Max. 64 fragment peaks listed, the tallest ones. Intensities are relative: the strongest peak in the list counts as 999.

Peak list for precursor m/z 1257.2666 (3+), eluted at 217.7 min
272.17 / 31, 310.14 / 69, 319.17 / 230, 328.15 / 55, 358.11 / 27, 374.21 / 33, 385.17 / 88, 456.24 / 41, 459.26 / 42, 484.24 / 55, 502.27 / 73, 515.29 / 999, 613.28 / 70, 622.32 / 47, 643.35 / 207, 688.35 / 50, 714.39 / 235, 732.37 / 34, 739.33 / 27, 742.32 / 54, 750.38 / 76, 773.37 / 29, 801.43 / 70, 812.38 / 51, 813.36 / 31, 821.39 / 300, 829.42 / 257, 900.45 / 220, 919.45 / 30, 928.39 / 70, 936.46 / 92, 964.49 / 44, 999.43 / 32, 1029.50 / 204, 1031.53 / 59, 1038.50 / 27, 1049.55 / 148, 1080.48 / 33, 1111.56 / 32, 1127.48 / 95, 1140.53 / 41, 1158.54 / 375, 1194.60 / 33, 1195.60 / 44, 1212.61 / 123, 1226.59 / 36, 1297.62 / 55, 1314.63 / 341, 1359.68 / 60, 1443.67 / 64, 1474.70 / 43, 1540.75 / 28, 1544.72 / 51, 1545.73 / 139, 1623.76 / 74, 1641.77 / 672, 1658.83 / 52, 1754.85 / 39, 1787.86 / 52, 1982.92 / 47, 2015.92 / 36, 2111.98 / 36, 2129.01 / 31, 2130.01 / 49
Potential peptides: {"FTPIYQWLYFDALEC(nem)LPTEGVEEADAQPVGSR": "99%"}
Modifications: N-ethylmaleimide on C15; Explained intensity: 89%; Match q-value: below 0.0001; Source protein: E1 ubiquitin-activating enzyme (Uba1, Q8T0L3); Protein positions: 555-586; Organism: Drosophila melanogaster; Precursor neutral mass: 3768.778 Da; Order not shown by the fragments: F1-I4, G20-V21, P28-V29, G30-R32
Marked peaks: [(310.14, "internal-PTE-H2O"), (319.17, "y3"), (328.15, "internal-PTE"), (358.11, "internal-EC(nem)"), (374.21, "internal-PIY"), (385.17, "internal-PTEG"), (459.26, "b4"), (484.24, "internal-PTEGV"), (502.27, "internal-PIYQ"), (515.29, "y5"), (613.28, "internal-PTEGVE"), (622.32, "b5"), (643.35, "y6"), (688.35, "internal-PIYQW"), (714.39, "y7"), (732.37, "b6-H2O"), (750.38, "b6"), (801.43, "internal-PIYQWL"), (812.38, "y8-NH3"), (821.39, "y16^2"), (829.42, "y8"), (900.45, "y9"), (936.46, "b7"), (1029.50, "y10"), (1031.53, "b8-H2O"), (1049.55, "b8"), (1140.53, "y11-H2O"), (1158.54, "y11"), (1194.60, "b9-H2O"), (1195.60, "b9-H2O M+1"), (1212.61, "b9"), (1314.63, "y13"), (1359.68, "b10"), (1443.67, "y14"), (1474.70, "b11"), (1544.72, "y15"), (1545.73, "b12"), (1623.76, "y16-H2O"), (1641.77, "y16"), (1658.83, "b13"), (1754.85, "y17"), (1787.86, "b14"), (1982.92, "y18"), (2015.92, "b15"), (2129.01, "b16"), (2130.01, "b16 M+1")]

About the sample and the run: This sample is of Drosophila melanogaster origin. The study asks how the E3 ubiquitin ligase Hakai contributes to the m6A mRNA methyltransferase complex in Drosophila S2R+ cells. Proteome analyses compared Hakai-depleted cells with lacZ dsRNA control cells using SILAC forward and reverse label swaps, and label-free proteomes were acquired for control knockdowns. Recorded for this sample: strain: S2R+; material: cells; genotype: control knockdown (lacZ dsRNA). The protease here was trypsin. The mass spectrometer used was Q Exactive Plus, with HCD as the fragmentation method.